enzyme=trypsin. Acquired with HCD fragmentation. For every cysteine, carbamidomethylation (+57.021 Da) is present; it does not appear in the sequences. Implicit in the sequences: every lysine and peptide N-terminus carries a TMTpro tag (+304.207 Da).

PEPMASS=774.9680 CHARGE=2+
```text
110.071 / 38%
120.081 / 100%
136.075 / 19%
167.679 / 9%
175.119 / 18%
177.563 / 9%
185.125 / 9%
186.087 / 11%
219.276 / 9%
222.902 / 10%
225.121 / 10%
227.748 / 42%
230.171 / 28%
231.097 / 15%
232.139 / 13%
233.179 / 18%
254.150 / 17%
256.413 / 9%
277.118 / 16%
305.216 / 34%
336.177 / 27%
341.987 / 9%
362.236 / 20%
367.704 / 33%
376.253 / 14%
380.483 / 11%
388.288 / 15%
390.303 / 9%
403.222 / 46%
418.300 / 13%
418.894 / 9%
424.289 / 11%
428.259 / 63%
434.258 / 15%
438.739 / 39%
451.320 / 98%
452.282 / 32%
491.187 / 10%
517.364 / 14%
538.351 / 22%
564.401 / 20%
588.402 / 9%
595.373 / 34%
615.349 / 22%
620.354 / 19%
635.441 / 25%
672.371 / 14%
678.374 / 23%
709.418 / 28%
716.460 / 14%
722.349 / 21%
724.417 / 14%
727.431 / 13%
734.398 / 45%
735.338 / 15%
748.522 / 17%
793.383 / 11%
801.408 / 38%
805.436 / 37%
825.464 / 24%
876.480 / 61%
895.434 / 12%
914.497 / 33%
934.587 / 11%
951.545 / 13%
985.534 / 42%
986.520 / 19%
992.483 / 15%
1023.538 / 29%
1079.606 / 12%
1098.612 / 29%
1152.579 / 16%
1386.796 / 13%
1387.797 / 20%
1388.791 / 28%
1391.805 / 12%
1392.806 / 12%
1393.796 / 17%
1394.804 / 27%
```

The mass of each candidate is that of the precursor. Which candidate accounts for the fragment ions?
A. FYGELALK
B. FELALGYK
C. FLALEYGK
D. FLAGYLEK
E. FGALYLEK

Option A: FYGELALK. Matches (b and y ions) = 12 for A, 4 for B, 3 for C, 3 for D and 3 for E.

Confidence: 0.99
Fragment assignments: 120.081 Imm-F | 136.075 Imm-Y | 305.216 intact tag | 424.289 a1 | 451.320 y1 | 452.282 b1 | 564.401 y2 | 615.349 b2 | 635.441 y3 | 672.371 b3 | 748.522 y4 | 801.408 b4 | 914.497 b5 | 934.587 y6 | 985.534 b6 | 1098.612 b7